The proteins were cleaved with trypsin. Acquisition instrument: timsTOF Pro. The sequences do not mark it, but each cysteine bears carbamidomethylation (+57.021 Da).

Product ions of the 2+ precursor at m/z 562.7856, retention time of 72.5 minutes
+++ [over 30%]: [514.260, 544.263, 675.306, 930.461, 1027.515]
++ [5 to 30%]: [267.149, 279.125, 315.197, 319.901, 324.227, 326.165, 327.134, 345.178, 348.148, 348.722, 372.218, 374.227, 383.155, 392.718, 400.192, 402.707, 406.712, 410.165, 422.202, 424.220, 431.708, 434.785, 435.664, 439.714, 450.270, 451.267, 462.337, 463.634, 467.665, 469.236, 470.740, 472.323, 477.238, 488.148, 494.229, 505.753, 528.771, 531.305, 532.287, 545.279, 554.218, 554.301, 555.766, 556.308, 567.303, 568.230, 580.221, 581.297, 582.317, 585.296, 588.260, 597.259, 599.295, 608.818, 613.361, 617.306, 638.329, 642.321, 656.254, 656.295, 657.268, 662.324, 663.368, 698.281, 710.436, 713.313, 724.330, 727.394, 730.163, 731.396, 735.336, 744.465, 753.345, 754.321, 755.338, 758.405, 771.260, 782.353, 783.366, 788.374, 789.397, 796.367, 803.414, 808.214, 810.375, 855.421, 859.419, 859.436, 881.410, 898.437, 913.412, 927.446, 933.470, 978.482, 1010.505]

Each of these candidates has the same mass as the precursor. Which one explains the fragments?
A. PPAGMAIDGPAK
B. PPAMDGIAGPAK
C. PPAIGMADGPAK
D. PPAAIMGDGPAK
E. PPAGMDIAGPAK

PPAAIMGDGPAK, labeled D. Ion matches (b and y): 10 for A, 10 for B, 11 for C, 13 for D and 9 for E.

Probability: 0.99
Matched peaks: 315.197 (y3), 372.218 (y4), 450.270 (b5), 469.236 (y5-H2O), 505.753 (y11-NH3²⁺), 514.260 (y11²⁺), 544.263 (y6), 581.297 (b6), 638.329 (b7), 675.306 (y7), 735.336 (b8-H2O), 753.345 (b8), 788.374 (y8), 810.375 (b9), 859.436 (y9), 930.461 (y10), 978.482 (b11), 1010.505 (y11-NH3), 1027.515 (y11)